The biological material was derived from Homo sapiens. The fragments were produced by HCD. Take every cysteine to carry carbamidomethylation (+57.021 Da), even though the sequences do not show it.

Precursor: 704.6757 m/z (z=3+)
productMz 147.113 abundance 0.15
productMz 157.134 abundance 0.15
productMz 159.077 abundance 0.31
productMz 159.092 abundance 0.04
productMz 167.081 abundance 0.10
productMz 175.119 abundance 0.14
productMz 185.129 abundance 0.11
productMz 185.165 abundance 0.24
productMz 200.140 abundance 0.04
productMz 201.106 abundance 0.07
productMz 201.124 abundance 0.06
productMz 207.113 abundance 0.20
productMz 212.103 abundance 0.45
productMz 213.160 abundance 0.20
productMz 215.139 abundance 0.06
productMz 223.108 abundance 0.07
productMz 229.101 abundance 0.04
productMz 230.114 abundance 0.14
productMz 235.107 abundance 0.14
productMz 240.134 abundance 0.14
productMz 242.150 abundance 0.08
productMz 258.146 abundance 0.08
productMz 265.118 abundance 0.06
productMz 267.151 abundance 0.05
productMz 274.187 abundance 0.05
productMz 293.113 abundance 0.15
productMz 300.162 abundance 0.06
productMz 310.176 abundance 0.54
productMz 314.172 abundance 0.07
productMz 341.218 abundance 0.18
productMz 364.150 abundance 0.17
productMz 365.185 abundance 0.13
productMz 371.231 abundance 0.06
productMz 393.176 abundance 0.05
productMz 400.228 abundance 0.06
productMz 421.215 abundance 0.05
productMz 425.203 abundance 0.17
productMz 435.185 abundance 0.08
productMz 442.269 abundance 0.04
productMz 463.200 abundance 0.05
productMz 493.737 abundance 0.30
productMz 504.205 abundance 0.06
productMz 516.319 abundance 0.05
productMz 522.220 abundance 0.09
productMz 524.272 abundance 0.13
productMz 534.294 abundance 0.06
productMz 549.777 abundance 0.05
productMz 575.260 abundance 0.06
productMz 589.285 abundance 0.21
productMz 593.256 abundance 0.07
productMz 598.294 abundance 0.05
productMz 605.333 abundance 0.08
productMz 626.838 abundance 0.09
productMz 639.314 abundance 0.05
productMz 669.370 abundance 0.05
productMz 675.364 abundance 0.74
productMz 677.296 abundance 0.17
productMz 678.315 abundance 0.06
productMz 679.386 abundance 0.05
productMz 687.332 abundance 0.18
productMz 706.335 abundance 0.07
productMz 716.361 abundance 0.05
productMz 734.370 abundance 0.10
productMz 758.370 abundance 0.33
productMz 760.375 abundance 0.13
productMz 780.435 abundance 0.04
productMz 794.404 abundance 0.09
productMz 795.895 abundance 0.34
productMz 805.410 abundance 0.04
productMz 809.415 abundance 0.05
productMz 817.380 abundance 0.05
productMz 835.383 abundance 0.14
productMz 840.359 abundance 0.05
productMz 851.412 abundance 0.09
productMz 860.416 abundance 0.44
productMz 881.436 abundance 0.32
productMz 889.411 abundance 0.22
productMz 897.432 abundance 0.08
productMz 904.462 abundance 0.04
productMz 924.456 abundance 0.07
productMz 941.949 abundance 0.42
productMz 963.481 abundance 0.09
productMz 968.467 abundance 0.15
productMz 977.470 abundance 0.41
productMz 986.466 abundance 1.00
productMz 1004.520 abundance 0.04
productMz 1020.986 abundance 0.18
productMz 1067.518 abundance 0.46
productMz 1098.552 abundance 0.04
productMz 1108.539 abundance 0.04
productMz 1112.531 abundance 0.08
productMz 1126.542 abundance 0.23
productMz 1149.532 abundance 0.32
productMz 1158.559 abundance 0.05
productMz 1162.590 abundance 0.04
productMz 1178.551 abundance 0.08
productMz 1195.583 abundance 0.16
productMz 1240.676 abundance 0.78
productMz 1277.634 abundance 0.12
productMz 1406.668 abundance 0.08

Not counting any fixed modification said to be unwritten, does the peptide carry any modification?
Negative.

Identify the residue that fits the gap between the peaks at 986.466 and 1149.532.
The residue matching the gap of 163.066 is tyrosine (Y), residue mass 163.063.

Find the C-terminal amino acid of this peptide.
K = lysine.

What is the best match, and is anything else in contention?
ASAYEALEKYPMAYVDYK
Confidence in the match: 99%
Other candidates: none

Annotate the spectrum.
147.11 y1 +K, 310.18 y2 +Y, 425.20 y3 +D, 524.27 y4 +V, 687.33 y5 +Y, 758.37 y6 +A, 889.41 y7 +M, 986.47 y8 +P, 493.74 y8 2+, 1149.53 y9 +Y, 1277.63 y10 +K, 639.31 y10 2+, 1406.67 y11 +E, 760.38 y12 2+ +L, 795.90 y13 2+ +A, 860.42 y14 2+ +E, 941.95 y15 2+ +Y, 977.47 y16 2+ +A, 1020.99 y17 2+ +S, 159.08 b2 +AS, 230.11 b3 +A, 393.18 b4 +Y, 522.22 b5 +E, 593.26 b6 +A, 706.34 b7 +L, 835.38 b8 +E, 963.48 b9 +K, 1126.54 b10 +Y, 851.41 y14-H2O 2+, 212.10 b3-H2O, 504.21 b5-H2O, 817.38 b8-H2O, 1108.54 b10-H2O, 365.19 a4, 1098.55 a10, 157.13 internal AL-CO, 185.13 internal AL, 201.11 internal PM-CO, 207.11 internal AY-CO, 229.10 internal PM, 235.11 internal AY, 240.13 internal EK-H2O, 258.15 internal EK, 265.12 internal YE-CO, 293.11 internal YE, 314.17 internal EAL, 364.15 internal AYE, 371.23 internal LEK, 435.19 internal AYEA, 442.27 internal ALEK, 463.20 internal YPMA, 534.29 internal LEKY, 677.30 internal PMAYVD

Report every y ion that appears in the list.
y1, y2, y3, y4, y5, y6, y7, y8, y9, y10, y11, y12, y13, y14, y15, y16 and y17.

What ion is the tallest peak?
m/z: 986.466 | Ion: y8 | Description: the last 8 residues (PMAYVDYK), charge 1+